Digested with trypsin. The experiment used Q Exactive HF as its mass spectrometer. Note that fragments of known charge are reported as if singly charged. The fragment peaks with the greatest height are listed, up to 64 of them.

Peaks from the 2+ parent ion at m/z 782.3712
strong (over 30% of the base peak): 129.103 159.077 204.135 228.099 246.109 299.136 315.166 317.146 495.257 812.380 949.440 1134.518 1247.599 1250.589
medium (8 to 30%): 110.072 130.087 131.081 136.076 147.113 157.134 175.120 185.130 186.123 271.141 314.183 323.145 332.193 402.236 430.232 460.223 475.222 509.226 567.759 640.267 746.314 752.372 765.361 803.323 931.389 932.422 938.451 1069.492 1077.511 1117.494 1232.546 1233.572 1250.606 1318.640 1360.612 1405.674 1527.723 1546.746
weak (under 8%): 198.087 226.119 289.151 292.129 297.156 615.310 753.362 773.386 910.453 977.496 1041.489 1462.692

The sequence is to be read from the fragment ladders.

Charge 2+ and m/z 782.3712 put the neutral mass of the precursor at 1562.728 Da.

y ladder, starting at 19.018 for water plus a proton, read from the C-terminus:
y1 147.113: +128.095 = K
y2 204.135: +57.022 = G
y3 332.193: +128.058 = Q
y4 495.257: +163.064 = Y
y6 812.380: +317.123 = tentatively M + W, order unknown
y7 949.440: +137.060 = H
y9 1134.518: +185.078 = tentatively A + N, or G + Q, order unknown
y10 1247.599: +113.081 = L/I
y11 1318.640: +71.041 = A
y12 1405.674: +87.034 = S
y13 1462.692: +57.018 = G
Remaining mass between the last y ion and MH+: 101.04 = T

b-ion series, N-terminus onward, starting at 1.007 (a proton):
b2 159.077: +158.070 = tentatively A + S, or G + T, order unknown
b3 246.109: +87.032 = S
b4 317.146: +71.037 = A
b5 430.232: +113.086 = L/I
b7 615.310: +185.078 = tentatively A + N, or G + Q, order unknown
b8 752.372: +137.062 = H
b9 938.451: +186.079 = W
b10 1069.492: +131.041 = M
b11 1232.546: +163.054 = Y
b12 1360.612: +128.066 = Q
Step from the last b ion to MH+ less water: 185.11 = tentatively G + K, order unknown

Together the steps give TGSAL(185.078 Da)HWMYQGK, with each open stretch written as its mass. Each L may be isoleucine.

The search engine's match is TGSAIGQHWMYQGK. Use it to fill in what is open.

GQ accounts for the 185.078 gap (calc. 185.080).
Total: 1562.730 Da calculated, 1562.728 Da from the precursor.

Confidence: very high, 99%
Ions assigned:
147.113  y1
204.135  y2
332.193  y3
495.257  y4
812.380  y6
949.440  y7
475.222  y7++
1134.518  y9
567.759  y9++
1247.599  y10
1318.640  y11
1405.674  y12
1462.692  y13
159.077  b2
246.109  b3
317.146  b4
430.232  b5
615.310  b7
752.372  b8
938.451  b9
1069.492  b10
1232.546  b11
1360.612  b12
129.103  y1-H2O
130.087  y1-NH3
186.123  y2-H2O
314.183  y3-H2O
315.166  y3-NH3
1117.494  y9-NH3
228.099  b3-H2O
299.136  b4-H2O
131.081  a2
289.151  a4
402.236  a5
910.453  a9
157.134  AI-CO internal
185.130  AI internal
292.129  YQ internal
323.145  GQH internal
509.226  GQHW internal
110.072  H immonium
136.076  Y immonium